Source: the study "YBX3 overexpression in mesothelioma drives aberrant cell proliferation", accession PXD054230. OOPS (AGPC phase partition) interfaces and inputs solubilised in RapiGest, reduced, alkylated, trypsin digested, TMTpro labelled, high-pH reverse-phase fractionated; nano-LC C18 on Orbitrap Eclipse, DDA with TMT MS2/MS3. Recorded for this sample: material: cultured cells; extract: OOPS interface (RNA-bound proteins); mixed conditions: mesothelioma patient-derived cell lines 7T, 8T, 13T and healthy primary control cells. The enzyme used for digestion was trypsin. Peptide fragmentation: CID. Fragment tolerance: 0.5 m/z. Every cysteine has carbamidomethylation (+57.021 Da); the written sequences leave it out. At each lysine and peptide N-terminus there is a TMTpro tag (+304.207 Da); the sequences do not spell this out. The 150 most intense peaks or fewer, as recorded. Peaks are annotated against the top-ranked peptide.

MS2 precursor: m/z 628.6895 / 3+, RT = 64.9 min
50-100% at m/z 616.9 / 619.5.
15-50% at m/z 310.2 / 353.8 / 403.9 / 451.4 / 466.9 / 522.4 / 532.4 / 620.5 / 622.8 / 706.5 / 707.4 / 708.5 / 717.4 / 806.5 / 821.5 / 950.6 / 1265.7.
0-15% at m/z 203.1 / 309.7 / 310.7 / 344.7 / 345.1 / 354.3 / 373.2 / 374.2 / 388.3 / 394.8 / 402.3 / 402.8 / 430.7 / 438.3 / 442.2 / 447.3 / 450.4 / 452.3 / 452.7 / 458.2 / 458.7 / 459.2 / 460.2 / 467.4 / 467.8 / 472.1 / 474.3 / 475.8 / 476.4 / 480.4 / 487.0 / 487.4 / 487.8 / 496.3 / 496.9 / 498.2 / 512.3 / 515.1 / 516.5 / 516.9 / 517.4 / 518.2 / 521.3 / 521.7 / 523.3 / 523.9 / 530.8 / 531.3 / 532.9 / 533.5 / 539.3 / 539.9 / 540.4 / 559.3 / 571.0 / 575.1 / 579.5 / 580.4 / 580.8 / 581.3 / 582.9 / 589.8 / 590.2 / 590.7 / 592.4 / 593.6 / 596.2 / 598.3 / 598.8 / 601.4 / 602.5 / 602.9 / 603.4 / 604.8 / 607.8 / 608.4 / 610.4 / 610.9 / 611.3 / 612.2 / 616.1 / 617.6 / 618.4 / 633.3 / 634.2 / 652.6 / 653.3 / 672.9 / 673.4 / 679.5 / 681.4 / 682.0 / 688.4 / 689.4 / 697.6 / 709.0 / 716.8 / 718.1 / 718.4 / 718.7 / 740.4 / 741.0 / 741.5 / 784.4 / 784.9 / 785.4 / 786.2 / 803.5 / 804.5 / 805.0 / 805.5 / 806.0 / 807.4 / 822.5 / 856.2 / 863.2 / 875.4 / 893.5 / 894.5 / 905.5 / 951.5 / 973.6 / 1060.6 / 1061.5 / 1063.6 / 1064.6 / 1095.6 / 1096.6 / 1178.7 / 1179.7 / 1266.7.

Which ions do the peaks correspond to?
y3++	310.2
y4++	353.8
b5++	403.9
y1+	451.4
y1+ isotope	452.3
b7-H2O++	466.9
b7++	475.8
y7++	496.3
b2+	521.3
y2+	522.4
b8++	532.4
b3+	608.4
y3+	619.5
y3+ isotope	620.5
precursor-H2O+++	622.8
y4+	706.5
b4+	707.4
b4+ isotope	708.5
b12++	717.4
y5-H2O+	803.5
b5+	806.5
b5+ isotope	807.4
y5+	821.5
y5+ isotope	822.5
b6+	893.5
b6+ isotope	894.5
b7+	950.6
b7+ isotope	951.5
b8+	1063.6
b8+ isotope	1064.6
b9+	1178.7
b9+ isotope	1179.7
b10+	1265.7
b10+ isotope	1266.7

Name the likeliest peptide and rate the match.
SESVVSGLDSPAK
Match confidence: 0.99

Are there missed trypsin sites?
No.